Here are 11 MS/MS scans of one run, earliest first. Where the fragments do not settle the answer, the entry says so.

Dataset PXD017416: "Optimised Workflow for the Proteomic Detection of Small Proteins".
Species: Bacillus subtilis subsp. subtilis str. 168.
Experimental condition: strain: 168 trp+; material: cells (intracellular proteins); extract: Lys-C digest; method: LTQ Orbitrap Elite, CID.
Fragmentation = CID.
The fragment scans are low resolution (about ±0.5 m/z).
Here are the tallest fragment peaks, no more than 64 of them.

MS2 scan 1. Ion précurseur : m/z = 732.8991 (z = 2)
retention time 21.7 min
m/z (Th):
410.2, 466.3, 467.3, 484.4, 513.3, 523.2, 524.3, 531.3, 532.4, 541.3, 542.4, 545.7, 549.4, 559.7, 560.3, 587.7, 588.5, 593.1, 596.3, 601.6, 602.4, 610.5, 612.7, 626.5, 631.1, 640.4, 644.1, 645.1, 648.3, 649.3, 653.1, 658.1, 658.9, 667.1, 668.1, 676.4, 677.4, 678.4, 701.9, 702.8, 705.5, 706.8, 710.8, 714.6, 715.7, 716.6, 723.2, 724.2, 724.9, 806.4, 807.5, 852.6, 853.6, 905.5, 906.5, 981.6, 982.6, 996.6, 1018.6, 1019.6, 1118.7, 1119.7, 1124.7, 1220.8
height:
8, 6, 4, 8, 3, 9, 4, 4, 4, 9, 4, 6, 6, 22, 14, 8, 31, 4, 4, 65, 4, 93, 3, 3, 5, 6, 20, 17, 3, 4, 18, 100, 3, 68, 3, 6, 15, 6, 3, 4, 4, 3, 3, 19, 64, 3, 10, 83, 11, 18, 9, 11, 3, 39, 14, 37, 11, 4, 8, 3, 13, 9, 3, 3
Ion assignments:
466.3 → y_4-18
484.4 → y_4
596.3 → y_5-17
610.5 → b_11(2+)
667.1 → b_12(2+)
676.4 → y_12(2+)
724.2 → p-18(2+)
852.6 → b_8
853.6 → b_8+i
981.6 → b_9
982.6 → b_9+i
996.6 → y_8
1118.7 → b_10
1119.7 → b_10+i
1124.7 → y_9
Suggested sequence: LGAVQNRLEHTIN - 0.99
Calculated monoisotopic mass: 1463.7845 Da
Cleavages seen: 8 of 12
Measured neutral mass: 1463.784 Da
Specificity: one end was not made by the enzyme
Order not shown by the fragments: G2-V4, N6-L8

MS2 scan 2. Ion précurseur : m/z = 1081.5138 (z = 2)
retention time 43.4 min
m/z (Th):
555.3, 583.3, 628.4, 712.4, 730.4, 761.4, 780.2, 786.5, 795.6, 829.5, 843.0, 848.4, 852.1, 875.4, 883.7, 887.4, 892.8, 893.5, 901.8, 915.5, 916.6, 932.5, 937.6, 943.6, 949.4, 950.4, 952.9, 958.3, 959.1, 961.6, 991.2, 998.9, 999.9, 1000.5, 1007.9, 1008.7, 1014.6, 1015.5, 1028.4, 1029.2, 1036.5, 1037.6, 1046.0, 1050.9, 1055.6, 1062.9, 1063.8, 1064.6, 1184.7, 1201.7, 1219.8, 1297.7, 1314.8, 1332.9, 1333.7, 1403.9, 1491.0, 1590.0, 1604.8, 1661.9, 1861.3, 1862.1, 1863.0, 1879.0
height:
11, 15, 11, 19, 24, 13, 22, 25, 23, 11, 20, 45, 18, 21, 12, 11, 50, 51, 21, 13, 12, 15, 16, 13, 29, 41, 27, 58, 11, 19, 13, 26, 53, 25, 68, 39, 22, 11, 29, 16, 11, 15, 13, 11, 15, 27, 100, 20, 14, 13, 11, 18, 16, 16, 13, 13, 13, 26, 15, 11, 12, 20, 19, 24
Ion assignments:
555.3 → b_5-18
712.4 → b_6-17
761.4 → y_8
795.6 → y_15(2+)
848.4 → y_9
893.5 → y_17-18(2+)
915.5 → a_8
943.6 → b_8
961.6 → y_10
1055.6 → b_9-17
1184.7 → b_10-17
1201.7 → b_10
1219.8 → y_12
1297.7 → b_11-17
1314.8 → b_11
1332.9 → y_13
1333.7 → y_13+i
1590.0 → y_15
1604.8 → b_14-17
1661.9 → b_15-17
1862.1 → b_17-17
1863.0 → b_17-17+i
1879.0 → b_17
Suggested sequence: QETVDRTIEELSGYGTVHGA - 0.90
Calculated monoisotopic mass: 2161.0287 Da
Cleavages seen: 7 of 19
Measured neutral mass: 2161.013 Da
Specificity: one end was not made by the enzyme
Order not shown by the fragments: Q1-D5, R6-T7, G13-V17, H18-A20

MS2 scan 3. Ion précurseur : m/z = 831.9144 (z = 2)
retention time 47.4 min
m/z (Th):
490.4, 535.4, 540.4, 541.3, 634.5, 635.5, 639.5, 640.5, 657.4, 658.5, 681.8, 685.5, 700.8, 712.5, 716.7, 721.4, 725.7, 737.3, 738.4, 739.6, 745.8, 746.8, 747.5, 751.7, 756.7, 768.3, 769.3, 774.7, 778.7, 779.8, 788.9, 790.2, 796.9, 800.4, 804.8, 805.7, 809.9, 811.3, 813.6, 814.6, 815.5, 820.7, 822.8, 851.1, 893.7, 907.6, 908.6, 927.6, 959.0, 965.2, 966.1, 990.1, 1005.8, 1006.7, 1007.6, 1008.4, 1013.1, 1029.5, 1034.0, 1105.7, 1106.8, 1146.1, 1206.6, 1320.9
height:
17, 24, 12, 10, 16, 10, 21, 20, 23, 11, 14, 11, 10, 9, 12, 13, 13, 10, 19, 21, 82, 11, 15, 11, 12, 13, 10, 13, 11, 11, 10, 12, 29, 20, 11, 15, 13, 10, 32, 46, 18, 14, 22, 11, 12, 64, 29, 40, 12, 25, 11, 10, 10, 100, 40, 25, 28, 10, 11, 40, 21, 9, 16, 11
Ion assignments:
535.4 → y_4
540.4 → b_5-18
634.5 → y_5
639.5 → b_6-18
657.4 → b_6
658.5 → b_6+i
725.7 → y_12(2+)
738.4 → b_7-18
747.5 → y_6
907.6 → y_7
908.6 → y_7+i
1006.7 → y_8
1007.6 → y_8+i
1029.5 → b_9
1105.7 → y_9
1106.8 → y_9+i
1206.6 → y_10
1320.9 → y_11
Suggested sequence: VNENTVVC(+57.02)IVE(+57.02)AMK - 0.40; else VNENTVVC(+57.02)IVEAM(+57.02)K - 0.30
Measured neutral mass: 1661.814 Da

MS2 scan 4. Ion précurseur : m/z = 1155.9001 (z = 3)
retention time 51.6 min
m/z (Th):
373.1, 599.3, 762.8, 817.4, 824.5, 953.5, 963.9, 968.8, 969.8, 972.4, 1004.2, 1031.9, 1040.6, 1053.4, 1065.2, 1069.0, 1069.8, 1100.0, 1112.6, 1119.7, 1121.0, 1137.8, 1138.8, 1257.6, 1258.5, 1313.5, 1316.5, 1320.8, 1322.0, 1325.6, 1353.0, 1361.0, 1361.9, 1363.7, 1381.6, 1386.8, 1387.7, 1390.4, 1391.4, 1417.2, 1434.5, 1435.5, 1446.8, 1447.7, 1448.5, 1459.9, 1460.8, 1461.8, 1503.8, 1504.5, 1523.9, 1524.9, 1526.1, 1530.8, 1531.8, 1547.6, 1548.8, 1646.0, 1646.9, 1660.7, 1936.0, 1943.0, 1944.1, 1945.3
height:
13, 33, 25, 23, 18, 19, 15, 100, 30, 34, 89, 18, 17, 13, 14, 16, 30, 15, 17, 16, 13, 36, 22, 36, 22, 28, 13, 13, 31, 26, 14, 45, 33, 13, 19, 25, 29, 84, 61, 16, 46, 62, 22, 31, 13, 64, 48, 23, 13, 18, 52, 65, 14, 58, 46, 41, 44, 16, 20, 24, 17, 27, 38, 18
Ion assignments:
373.1 → y_3
599.3 → y_5
762.8 → b_13(2+)
817.4 → y_7
824.5 → b_7
953.5 → b_8
968.8 → b_17(2+)
972.4 → y_18(2+)
1004.2 → b_18(2+)
1040.6 → y_19(2+)
1257.6 → y_23(2+)
1316.5 → b_24-18(2+)
1322.0 → y_24(2+)
1361.0 → b_25(2+)
1386.8 → b_12
1390.4 → y_25(2+)
1434.5 → b_26(2+)
1446.8 → y_26(2+)
1459.9 → y_13
1460.8 → y_13+i
1523.9 → b_13
1530.8 → y_14
1531.8 → y_14+i
1547.6 → b_28(2+)
1646.0 → y_15
1660.7 → b_30(2+)
1936.0 → b_17
1943.0 → y_18
1944.1 → y_18+i
Suggested sequence: IFAELLHEGTQFHPSLDAPSETVEAFPEPQ(+0.98)K - 0.75
Measured neutral mass: 3464.678 Da

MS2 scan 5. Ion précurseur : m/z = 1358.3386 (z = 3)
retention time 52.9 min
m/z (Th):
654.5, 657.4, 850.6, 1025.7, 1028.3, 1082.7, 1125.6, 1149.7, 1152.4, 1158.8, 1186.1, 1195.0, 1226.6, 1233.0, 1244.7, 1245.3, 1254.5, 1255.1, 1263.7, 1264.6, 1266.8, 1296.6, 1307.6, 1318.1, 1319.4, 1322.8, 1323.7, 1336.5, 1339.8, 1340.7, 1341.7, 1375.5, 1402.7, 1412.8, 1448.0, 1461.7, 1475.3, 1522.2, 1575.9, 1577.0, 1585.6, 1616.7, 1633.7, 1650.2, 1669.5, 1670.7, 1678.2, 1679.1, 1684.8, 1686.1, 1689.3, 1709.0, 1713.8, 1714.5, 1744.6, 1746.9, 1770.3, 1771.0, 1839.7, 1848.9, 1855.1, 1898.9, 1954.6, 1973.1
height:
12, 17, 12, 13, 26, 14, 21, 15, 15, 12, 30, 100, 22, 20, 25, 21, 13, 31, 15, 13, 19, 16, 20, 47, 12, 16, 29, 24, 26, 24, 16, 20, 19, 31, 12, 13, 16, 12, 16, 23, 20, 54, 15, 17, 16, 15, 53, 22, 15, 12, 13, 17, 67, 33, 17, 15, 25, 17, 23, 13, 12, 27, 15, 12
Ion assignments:
657.4 → y_6
1125.6 → y_10
1195.0 → y_22(2+)
1233.0 → y_34(3+)
1244.7 → y_23(2+)
1296.6 → a_12
1318.1 → y_24(2+)
1375.5 → y_25(2+)
1585.6 → y_28(2+) or b_14
1650.2 → y_29(2+)
1678.2 → y_30(2+)
1684.8 → b_15
1709.0 → b_31(2+)
1713.8 → y_31(2+)
1770.3 → y_32(2+)
Suggested sequence: LYTGVLAGEQEYNFVPHVTVGQN(+0.98)LSDDEHSDVLGQLK - 0.35; else LYTGVLAGEQEYNFVPHVTVGQ(+0.98)NLSDDEHSDVLGQLK - 0.30
Measured neutral mass: 4071.994 Da

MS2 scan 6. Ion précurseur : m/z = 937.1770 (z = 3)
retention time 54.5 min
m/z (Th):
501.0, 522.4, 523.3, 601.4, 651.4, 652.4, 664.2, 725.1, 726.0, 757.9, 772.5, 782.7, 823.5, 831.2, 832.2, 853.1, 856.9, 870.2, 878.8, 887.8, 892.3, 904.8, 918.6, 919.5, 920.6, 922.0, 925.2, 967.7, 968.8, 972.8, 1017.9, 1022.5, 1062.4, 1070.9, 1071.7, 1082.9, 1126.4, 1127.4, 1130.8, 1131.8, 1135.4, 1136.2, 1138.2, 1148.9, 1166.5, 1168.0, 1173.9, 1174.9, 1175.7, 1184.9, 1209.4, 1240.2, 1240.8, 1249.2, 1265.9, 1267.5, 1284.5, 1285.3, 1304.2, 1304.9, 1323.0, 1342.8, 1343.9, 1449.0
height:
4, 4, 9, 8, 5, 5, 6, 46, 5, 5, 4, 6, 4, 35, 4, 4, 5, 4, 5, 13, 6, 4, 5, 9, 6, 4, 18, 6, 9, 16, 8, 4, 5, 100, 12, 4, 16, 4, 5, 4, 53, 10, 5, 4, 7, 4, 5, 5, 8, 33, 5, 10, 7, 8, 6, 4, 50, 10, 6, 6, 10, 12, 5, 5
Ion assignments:
523.3 → b_5-17
601.4 → y_5
651.4 → b_6-18
652.4 → b_6-17
725.1 → y_12(2+)
831.2 → y_14(2+)
887.8 → y_15(2+)
968.8 → b_18(2+)
972.8 → y_17(2+)
1070.9 → y_19(2+)
1126.4 → y_20-18(2+) or y_20-17(2+)
1135.4 → y_20(2+)
1148.9 → b_11
1184.9 → y_21(2+)
1240.2 → y_22-17(2+) or y_22-18(2+)
1284.5 → y_23(2+)
1342.8 → b_13-18
1343.9 → b_13-18+i
1449.0 → y_12
Suggested sequence: QIAQVEPVGLLPN(+0.98)GLYDQRDLLIDK at M+1 - 0.75; else QIAQVEPVGLLPN(+0.98)GLYDQ(+0.98)RDLLIDK - 0.10
Measured neutral mass: 2808.509 Da (M+1 peak)

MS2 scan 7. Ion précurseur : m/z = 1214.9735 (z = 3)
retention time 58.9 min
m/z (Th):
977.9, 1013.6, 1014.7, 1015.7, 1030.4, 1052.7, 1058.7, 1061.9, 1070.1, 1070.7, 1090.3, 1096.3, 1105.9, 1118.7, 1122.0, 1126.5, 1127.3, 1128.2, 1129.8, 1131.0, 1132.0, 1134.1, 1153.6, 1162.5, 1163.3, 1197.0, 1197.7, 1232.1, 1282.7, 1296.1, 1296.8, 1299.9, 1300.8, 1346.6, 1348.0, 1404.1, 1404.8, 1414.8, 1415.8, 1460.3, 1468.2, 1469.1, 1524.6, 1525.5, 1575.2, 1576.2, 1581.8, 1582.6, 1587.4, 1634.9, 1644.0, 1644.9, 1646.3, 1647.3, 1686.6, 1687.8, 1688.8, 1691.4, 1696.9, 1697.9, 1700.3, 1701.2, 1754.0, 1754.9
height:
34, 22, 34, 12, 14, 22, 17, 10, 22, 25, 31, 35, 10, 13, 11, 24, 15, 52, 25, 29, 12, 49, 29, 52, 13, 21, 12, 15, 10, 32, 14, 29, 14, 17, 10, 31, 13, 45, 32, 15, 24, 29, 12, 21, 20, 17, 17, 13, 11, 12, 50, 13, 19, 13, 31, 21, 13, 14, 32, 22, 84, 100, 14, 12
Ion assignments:
977.9 → y_18(2+)
1014.7 → y_10
1096.3 → b_30(3+)
1134.1 → b_31(3+)
1296.1 → y_24(2+)
1404.1 → y_26(2+)
1469.1 → y_27(2+)
1525.5 → y_28(2+)
1581.8 → y_29(2+)
1587.4 → b_29(2+)
1644.0 → b_30(2+)
1646.3 → y_30(2+)
1696.9 → y_31(2+)
1700.3 → b_31(2+)
Suggested sequence: IHTELIETDSTGLYDALR(+0.98)EQVSRFSGGPVIIPK - 0.20; else IHTELIETDSTGLYDALREQ(+0.98)VSRFSGGPVIIPK - 0.15
Measured neutral mass: 3641.899 Da

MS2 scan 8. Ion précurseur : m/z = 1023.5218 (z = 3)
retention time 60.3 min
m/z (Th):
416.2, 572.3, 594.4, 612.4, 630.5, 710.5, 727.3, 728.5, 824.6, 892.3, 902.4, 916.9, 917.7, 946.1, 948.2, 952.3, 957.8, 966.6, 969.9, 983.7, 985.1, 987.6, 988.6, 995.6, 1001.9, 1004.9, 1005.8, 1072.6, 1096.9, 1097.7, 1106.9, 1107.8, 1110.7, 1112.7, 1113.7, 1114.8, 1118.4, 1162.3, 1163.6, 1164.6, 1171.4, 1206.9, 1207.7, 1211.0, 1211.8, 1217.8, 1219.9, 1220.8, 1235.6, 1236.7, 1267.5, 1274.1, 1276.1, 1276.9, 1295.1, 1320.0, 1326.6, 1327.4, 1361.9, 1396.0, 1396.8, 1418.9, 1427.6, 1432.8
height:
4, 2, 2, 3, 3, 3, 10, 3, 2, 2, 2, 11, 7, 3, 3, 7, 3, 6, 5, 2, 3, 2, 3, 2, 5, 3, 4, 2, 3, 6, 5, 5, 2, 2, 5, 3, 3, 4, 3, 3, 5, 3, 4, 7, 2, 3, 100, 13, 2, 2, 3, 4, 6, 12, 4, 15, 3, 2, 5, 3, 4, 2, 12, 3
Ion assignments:
416.2 → y_4
727.3 → y_7 or b_7
916.9 → y_17(2+)
966.6 → y_18(2+)
1113.7 → y_20(2+)
1118.4 → b_10-18
1219.9 → y_22(2+) or b_22(2+)
1235.6 → b_11
1236.7 → b_11+i
1320.0 → y_24(2+)
1326.6 → b_24(2+)
1427.6 → y_26(2+)
1432.8 → b_26(2+)
Suggested sequence: TLSQSLPDYMVPAHLIQMDSLPLTPN(+0.98)GK at M+1 - 0.90
Calculated monoisotopic mass: 3066.5406 Da
Cleavages seen: 7 of 27
Measured neutral mass: 3067.544 Da (M+1 peak)
Order not shown by the fragments: T1-L2, S3-Q4, S5-D8, Y9-M10, P12-T24, P25-N26, G27-K28

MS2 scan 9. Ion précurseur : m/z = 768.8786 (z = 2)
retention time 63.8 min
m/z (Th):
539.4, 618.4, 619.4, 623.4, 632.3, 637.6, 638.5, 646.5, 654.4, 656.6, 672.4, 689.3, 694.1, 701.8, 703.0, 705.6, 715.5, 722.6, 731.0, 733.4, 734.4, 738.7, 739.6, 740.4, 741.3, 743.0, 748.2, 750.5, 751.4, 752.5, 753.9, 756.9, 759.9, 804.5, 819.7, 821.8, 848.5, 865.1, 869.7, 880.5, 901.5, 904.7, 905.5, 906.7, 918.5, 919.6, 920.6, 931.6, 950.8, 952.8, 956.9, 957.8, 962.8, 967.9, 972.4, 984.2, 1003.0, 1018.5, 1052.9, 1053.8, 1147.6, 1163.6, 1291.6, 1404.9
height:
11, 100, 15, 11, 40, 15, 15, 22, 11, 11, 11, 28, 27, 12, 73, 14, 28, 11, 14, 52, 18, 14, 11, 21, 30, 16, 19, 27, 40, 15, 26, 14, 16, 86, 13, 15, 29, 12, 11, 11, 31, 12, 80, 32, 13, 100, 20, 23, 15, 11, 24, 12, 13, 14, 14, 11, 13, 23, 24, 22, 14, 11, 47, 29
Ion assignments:
618.4 → y_5
619.4 → y_5+i
632.3 → b_5
672.4 → y_6-17
689.3 → y_6
715.5 → b_6-18
733.4 → b_6
734.4 → b_6+i
759.9 → p-18(2+)
804.5 → y_7
848.5 → b_7
901.5 → b_8-18
905.5 → y_8
906.7 → y_8+i
919.6 → b_8
920.6 → b_8+i
1018.5 → y_9
1147.6 → y_10
1163.6 → b_10
1291.6 → b_11
Suggested sequence: EIFELTDAPFQIN - 0.99
Calculated monoisotopic mass: 1535.7508 Da
Cleavages seen: 8 of 12
Measured neutral mass: 1535.743 Da
Specificity: one end was not made by the enzyme
Order not shown by the fragments: E1-F3, P9-F10, I12-N13

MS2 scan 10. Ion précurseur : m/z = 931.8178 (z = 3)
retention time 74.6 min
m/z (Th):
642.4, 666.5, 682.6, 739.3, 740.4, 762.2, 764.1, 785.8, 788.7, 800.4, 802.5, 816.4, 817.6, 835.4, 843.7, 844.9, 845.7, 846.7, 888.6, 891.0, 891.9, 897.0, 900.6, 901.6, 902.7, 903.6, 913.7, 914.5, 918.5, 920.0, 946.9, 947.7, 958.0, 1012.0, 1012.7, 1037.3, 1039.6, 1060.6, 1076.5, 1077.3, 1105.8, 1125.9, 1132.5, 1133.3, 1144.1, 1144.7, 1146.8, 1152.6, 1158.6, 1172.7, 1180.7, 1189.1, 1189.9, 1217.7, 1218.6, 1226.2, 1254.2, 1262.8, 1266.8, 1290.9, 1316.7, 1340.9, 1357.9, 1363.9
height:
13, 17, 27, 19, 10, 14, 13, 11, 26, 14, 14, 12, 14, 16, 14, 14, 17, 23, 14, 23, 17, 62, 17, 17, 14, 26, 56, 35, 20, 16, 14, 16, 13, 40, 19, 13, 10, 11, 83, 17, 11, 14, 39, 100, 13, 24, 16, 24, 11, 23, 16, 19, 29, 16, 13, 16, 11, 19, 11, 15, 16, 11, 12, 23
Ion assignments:
642.4 → b_6
682.6 → y_12(2+)
764.1 → b_14(2+)
788.7 → y_14(2+)
800.4 → y_7
918.5 → y_16(2+)
1012.0 → y_18(2+)
1076.5 → y_19(2+)
1132.5 → y_20(2+)
1189.1 → y_21(2+)
1217.7 → b_11
1218.6 → b_11+i
1266.8 → y_11
1316.7 → b_12
Suggested sequence: ASEQLLEEGFIVLPYTSDDVVLARK at M+1 - 0.50; else ASEQ(+0.98)LLEEGFIVLPYTSDDVVLARK - 0.20
Measured neutral mass: 2792.432 Da (M+1 peak)

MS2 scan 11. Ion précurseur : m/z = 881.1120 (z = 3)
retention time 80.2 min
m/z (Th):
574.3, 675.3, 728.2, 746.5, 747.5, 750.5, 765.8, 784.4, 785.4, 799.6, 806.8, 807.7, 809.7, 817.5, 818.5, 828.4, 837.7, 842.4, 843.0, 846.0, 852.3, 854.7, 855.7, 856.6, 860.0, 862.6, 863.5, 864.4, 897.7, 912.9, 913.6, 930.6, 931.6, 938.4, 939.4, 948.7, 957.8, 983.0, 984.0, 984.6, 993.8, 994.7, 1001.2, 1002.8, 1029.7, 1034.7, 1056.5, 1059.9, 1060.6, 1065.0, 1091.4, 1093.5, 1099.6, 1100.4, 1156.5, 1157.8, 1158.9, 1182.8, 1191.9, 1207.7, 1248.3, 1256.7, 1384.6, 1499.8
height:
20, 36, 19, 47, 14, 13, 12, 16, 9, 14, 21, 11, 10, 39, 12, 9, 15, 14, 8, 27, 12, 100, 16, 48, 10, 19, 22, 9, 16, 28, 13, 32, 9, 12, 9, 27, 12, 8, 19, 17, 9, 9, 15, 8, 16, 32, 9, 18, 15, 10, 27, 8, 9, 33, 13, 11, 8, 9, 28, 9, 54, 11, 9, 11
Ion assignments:
574.3 → y_5
675.3 → y_6
746.5 → y_7
747.5 → y_7+i
784.4 → b_7
785.4 → b_7+i
817.5 → y_8
818.5 → y_8+i
856.6 → b_15(2+)
930.6 → y_9
931.6 → y_9+i
948.7 → b_17(2+)
984.0 → b_18(2+)
1029.7 → y_10
1034.7 → b_19(2+)
1100.4 → y_20(2+)
1157.8 → y_21(2+)
1182.8 → b_22-18(2+)
1191.9 → b_22(2+)
1248.3 → b_23(2+)
1256.7 → b_11 or y_23(2+)
1384.6 → b_12
1499.8 → b_13
Suggested sequence: EVVDPEDIDMLQDLVLAATNEALK - 0.99
Calculated monoisotopic mass: 2640.3204 Da
Cleavages seen: 13 of 23
Measured neutral mass: 2640.314 Da
Specificity: one end was not made by the enzyme
Order not shown by the fragments: E1-V3, P5-D7, I8-Q12, N20-A22